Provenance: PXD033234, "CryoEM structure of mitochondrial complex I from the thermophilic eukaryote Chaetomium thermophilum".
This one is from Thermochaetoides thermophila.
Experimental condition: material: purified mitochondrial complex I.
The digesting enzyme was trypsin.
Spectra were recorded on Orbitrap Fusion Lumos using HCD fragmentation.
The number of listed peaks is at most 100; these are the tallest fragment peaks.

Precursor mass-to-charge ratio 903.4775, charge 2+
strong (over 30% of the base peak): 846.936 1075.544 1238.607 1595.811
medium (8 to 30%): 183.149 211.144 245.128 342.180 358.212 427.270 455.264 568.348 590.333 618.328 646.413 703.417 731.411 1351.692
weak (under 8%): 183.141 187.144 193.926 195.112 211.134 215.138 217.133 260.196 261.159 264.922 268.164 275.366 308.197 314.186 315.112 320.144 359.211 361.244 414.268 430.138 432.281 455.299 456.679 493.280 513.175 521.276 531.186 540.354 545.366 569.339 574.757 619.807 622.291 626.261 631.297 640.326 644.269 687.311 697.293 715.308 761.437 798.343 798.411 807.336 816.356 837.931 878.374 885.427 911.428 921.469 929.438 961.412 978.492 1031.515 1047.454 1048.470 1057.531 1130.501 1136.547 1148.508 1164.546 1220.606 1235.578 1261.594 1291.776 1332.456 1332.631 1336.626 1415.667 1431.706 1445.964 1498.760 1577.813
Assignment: LPPFLYPGC[Carbamidomethyl]DTLATLK
Estimated confidence: 0.99
Chemical formula: C85H132N18O23S
Calculated mass: 1804.9433 Da
Share of listed intensity explained: 82%
Bonds covered: 14 of 15
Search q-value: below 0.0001
Protein match: FAD-dependent oxidoreductase 2 FAD-binding domain-containing protein (CTHT_0020680, G0S3E1)
Protein positions: 321-336
Taxon: Chaetomium thermophilum
Stretches of unproven order: L15-K16
Fragment ions:
* 183.149 = a2
* 187.144 = int TL-CO
* 195.112 = int PP
* 211.144 = b2
* 215.138 = int TL
* 217.133 = int PF-CO
* 245.128 = int PF
* 260.196 = y2
* 261.159 = int FL
* 308.197 = b3
* 315.112 = int PGC[Carbamidomethyl]
* 342.180 = int PPF
* 358.212 = int PFL
* 361.244 = y3
* 414.268 = y4-H2O
* 427.270 = a4
* 430.138 = int PGC[Carbamidomethyl]D
* 432.281 = y4
* 455.264 = b4
* 521.276 = int PFLY
* 531.186 = int PGC[Carbamidomethyl]DT
* 540.354 = a5
* 545.366 = y5
* 568.348 = b5
* 618.328 = int PPFLY
* 619.807 = y11²⁺
* 644.269 = int PGC[Carbamidomethyl]DTL
* 646.413 = y6
* 703.417 = a6
* 731.411 = b6
* 761.437 = y7
* 798.411 = y14²⁺
* 837.931 = y15-H2O²⁺
* 846.936 = y15²⁺
* 921.469 = y8
* 978.492 = y9
* 1057.531 = y10-H2O
* 1075.544 = y10
* 1220.606 = y11-H2O
* 1238.607 = y11
* 1261.594 = b11
* 1351.692 = y12
* 1498.760 = y13
* 1577.813 = y14-H2O
* 1595.811 = y14